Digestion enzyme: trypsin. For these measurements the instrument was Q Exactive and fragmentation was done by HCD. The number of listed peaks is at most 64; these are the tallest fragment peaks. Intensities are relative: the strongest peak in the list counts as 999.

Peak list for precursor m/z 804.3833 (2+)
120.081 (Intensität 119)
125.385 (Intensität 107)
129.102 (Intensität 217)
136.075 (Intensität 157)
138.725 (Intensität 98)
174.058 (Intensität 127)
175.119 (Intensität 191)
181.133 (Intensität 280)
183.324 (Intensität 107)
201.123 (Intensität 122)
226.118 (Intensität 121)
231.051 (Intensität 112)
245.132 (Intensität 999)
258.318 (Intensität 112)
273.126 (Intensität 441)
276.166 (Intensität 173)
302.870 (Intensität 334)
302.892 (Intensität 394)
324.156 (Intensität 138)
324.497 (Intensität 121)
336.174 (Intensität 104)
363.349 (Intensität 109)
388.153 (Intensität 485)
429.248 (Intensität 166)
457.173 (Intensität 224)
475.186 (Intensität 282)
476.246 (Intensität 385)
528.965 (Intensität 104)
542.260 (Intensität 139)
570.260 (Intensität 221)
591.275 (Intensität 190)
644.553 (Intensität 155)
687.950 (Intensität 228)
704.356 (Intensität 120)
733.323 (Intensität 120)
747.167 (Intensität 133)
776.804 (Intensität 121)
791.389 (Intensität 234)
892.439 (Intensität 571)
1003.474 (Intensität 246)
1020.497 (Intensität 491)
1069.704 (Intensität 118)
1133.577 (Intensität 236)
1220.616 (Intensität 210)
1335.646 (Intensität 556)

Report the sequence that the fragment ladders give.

The precursor, m/z 804.3833 with charge state 2+, has neutral mass 1606.752 Da.

From the C-terminus, the y series, with water plus one proton (19.018) as its origin:
y1 175.119: +156.101 = R
y2 276.166: +101.047 = T
y4 476.246: +200.080 = perhaps A + E (order unknown)
y5 591.275: +115.029 = D
y6 704.356: +113.081 = L/I
y7 791.389: +87.033 = S
y8 892.439: +101.050 = T
y9 1020.497: +128.058 = Q
y10 1133.577: +113.080 = L/I
y11 1220.616: +87.039 = S
y12 1335.646: +115.030 = D
What remains between the final y ion and the whole peptide (MH+)? 272.11 = residues not identified by this step

b ladder (N-terminus first), start = proton (1.007):
b1 174.058: +173.051 = M(+15.99) with the terminal +26.02
b2 273.126: +99.068 = V
b3 388.153: +115.027 = D
b4 475.186: +87.033 = S

Putting the steps together: (+26)-M(ox)VDSLQTSLD<gap 200.080>TR. This is not a full sequence. Read L as L or I.

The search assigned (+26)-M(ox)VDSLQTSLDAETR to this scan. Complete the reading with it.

200.080 = AE (calculated 200.080)
Whole peptide: calculated 1606.751 Da, measured 1606.752.

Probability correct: 0.90
Ions assigned: y1 at 175.119, y2 at 276.166, y4 at 476.246, y5 at 591.275, y6 at 704.356, y7 at 791.389, y8 at 892.439, y9 at 1020.497, y10 at 1133.577, y11 at 1220.616, y12 at 1335.646, b1 at 174.058, b2 at 273.126, b3 at 388.153, b4 at 475.186, y9-NH3 at 1003.474, b3-CH4SO at 324.156, b4-H2O at 457.173, b5-H2O at 570.260, a2 at 245.132, internal-SL at 201.123